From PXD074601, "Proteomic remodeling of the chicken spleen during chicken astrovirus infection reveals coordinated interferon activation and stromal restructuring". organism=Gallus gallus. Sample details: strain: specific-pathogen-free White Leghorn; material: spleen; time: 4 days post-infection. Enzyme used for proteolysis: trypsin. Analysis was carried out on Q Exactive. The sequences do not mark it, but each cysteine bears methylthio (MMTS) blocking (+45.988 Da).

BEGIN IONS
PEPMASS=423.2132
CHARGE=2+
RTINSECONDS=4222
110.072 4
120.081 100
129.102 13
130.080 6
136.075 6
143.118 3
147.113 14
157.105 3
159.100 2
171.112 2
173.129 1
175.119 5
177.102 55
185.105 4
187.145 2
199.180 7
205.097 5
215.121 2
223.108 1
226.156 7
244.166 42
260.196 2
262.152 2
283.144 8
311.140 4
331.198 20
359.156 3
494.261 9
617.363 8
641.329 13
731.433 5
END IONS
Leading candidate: GFFYSPK (99%)
Monoisotopic mass: 844.4119 Da
Intensity explained: 83%
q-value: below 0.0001
Residues whose order the peaks leave open: G1-F2
Matched peaks: 147.113: y1 | 244.166: y2 | 331.198: y3 | 494.261: y4 | 641.329: y5 | 205.097: b2 | 129.102: y1-H2O | 226.156: y2-H2O | 177.102: a2 | 283.144: int(FY-CO) | 311.140: int(FY) | 120.081: imm. F | 136.075: imm. Y